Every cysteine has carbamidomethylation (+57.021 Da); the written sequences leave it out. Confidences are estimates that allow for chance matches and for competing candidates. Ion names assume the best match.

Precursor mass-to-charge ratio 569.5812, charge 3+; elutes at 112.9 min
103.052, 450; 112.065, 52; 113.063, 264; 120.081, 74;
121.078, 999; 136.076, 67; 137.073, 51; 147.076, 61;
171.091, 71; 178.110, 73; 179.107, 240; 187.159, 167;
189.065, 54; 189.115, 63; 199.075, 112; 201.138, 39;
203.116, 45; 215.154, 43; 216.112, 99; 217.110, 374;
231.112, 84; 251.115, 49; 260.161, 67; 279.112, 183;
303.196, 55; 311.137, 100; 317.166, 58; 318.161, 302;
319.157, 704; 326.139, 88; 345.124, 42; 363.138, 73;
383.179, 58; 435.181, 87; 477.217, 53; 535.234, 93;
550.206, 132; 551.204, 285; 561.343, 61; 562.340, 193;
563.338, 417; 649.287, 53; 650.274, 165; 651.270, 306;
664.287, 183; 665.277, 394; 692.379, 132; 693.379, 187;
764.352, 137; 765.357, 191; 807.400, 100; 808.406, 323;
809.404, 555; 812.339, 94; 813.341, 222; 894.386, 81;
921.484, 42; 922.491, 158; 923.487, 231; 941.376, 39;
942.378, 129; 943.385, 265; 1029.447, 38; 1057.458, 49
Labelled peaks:
765.36  y6
383.18  y6(2+)
894.39  y7
1057.46  y8
650.27  b5
813.34  b6
942.38  b7
136.08  imm. Y
Sequences that fit:
1. M(+15.99)YLPEYEDTESWK (0.75)
Neutral mass: 1705.722 Da

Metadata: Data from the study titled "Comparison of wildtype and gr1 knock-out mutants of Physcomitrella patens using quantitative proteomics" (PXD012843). The sample under study is from Physcomitrium patens. Recorded for this sample: material: protonema; treatment: high light; time: 1 h; mixed genotypes: wild type background (plastid roGFP2 sensor line) and gr1 knockout. Digestion of the proteins employed trypsin. Spectra from Q Exactive, fragmentation method HCD.